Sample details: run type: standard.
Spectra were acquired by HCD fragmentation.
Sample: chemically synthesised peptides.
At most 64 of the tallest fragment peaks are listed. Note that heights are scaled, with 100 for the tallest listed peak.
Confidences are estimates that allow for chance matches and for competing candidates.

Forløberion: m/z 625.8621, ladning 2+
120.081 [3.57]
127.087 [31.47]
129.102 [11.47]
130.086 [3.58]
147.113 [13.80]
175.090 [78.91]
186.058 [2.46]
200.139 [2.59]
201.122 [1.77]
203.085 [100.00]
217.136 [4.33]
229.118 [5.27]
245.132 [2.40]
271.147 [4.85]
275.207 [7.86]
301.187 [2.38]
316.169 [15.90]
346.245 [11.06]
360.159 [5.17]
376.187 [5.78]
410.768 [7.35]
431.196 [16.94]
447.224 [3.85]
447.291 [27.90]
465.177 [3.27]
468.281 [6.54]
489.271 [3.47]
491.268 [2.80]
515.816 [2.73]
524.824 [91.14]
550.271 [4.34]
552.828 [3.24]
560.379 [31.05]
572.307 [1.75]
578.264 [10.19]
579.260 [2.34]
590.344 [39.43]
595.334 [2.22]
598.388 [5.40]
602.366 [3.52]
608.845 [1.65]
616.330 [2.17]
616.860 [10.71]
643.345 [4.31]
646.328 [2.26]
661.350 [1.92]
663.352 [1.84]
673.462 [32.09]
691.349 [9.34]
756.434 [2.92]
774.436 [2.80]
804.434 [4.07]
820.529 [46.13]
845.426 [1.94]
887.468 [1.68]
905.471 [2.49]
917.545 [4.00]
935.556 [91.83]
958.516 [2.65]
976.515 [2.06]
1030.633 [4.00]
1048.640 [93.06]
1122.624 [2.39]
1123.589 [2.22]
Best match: AMLDFLLTAKK
How sure: very high
Close rivals: n/a
PTMs: none | Monoisotopic mass: 1249.7104 Da | Error: -0.6 ppm | Residues whose order the peaks leave open: none
Marked peaks: 120.081 -> imm(F), 129.102 -> y1-H2O, 130.086 -> y1-NH3, 147.113 -> y1, 175.090 -> a2, 200.139 -> int(AK), 201.122 -> int(LD-CO), 203.085 -> b2, 217.136 -> int(ML-CO), 229.118 -> int(LD), 245.132 -> int(ML), 275.207 -> y2, 301.187 -> int(TAK), 316.169 -> b3, 346.245 -> y3, 360.159 -> int(MLD), 376.187 -> int(LDF), 410.768 -> y7(2+), 431.196 -> b4, 447.291 -> y4, 468.281 -> y8(2+), 489.271 -> int(LDFL), 515.816 -> y9-H2O(2+), 524.824 -> y9(2+), 550.271 -> a5, 560.379 -> y5, 578.264 -> b5, 590.344 -> y10(2+), 616.860 -> parent-H2O(2+), 663.352 -> a6, 673.462 -> y6, 691.349 -> b6, 804.434 -> b7, 820.529 -> y7, 887.468 -> b8-H2O, 905.471 -> b8, 917.545 -> y8-H2O, 935.556 -> y8, 976.515 -> b9, 1030.633 -> y9-H2O, 1048.640 -> y9